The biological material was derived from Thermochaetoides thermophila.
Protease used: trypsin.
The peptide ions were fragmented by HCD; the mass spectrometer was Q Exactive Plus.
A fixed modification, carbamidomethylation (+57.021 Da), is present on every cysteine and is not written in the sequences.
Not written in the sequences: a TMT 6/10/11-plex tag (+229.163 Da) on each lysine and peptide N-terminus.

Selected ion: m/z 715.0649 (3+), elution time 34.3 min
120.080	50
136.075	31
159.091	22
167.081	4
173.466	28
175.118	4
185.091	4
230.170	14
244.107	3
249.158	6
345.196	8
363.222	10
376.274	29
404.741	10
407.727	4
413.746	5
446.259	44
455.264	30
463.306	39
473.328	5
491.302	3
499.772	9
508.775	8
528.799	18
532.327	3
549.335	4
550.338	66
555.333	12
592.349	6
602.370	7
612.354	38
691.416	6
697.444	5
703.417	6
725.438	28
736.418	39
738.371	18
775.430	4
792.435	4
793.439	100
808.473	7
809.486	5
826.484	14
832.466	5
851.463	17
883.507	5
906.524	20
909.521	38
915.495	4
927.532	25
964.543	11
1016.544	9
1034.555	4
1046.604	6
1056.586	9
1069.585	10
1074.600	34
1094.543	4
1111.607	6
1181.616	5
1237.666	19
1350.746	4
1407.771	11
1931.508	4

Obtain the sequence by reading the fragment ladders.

The 3+ precursor at m/z 715.0649 corresponds to a neutral mass of 2142.173 Da.

y ladder as read from the C-terminus, with water plus a proton (19.018) as the base:
y1 376.274: +357.256 = K(+229.16)
y2 463.306: +87.032 = S
y3 550.338: +87.032 = S
y4 736.418: +186.080 = W
y5 793.439: +57.021 = G
y6 906.524: +113.085 = L/I
y7 1069.585: +163.061 = Y
End of the y ladder to MH+: 1073.60 = a gap that this step does not resolve

b series from the N-terminal end, starting value H+ (1.007):
b1 345.196: +344.189 = D with the terminal +229.16
b3 555.333: +210.137 = maybe L/I + P; order not shown
b4 612.354: +57.021 = G
b5 725.438: +113.084 = L/I
b6 826.484: +101.046 = T
b7 927.532: +101.048 = T
b8 1074.600: +147.068 = F
b9 1237.666: +163.066 = Y
b10 1350.746: +113.080 = L/I
b11 1407.771: +57.025 = G

Result: D(210.137 Da)GLTTFYLGWSSK, incomplete where a mass is shown. L = Leu or Ile.

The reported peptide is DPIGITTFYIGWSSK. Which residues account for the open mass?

PI weighs 210.137, for the gap of 210.137.
The whole peptide comes to 2142.177 Da, against 2142.173 measured.

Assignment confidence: confident, 99%
Peak annotations: 120.080 is imm. F | 136.075 is imm. Y | 159.091 is imm. W | 230.170 is whole tag | 244.107 is internal-GW | 345.196 is b1 | 376.274 is y1 | 463.306 is y2 | 532.327 is y3-H2O | 550.338 is y3 | 555.333 is b3 | 612.354 is b4 | 697.444 is a5 | 725.438 is b5 | 736.418 is y4 | 775.430 is y5-H2O | 793.439 is y5 | 808.473 is b6-H2O | 826.484 is b6 | 906.524 is y6 | 909.521 is b7-H2O | 927.532 is b7 | 1046.604 is a8 | 1056.586 is b8-H2O | 1069.585 is y7 | 1074.600 is b8 | 1237.666 is b9 | 1350.746 is b10 | 1407.771 is b11
Probably mixed in: TTGITETTFIIGELTYR (3+), giving 175.118 is y1 | 602.370 is b4 | 703.417 is b5 | 738.371 is y6 | 851.463 is y7 | 964.543 is y8 | 1034.555 is b8 | 1111.607 is y9 | 1181.616 is b9